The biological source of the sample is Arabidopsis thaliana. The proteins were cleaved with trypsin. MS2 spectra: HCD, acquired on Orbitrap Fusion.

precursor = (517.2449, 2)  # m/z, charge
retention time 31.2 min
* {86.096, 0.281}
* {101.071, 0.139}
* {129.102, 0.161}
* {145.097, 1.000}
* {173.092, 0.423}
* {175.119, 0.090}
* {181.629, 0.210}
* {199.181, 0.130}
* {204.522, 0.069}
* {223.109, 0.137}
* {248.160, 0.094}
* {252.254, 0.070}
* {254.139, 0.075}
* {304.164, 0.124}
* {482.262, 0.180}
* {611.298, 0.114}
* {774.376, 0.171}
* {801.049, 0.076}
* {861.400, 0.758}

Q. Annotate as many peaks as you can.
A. 248.160 is y2 +TK | 482.262 is y4 +FS | 611.298 is y5 +E | 774.376 is y6 +Y | 861.400 is y7 +S | 173.092 is b2 +TA | 129.102 is y1-H2O | 145.097 is a2

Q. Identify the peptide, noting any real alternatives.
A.
#1 TASYEFSTK (firm)

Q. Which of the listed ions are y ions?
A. y2, y4, y5, y6 and y7.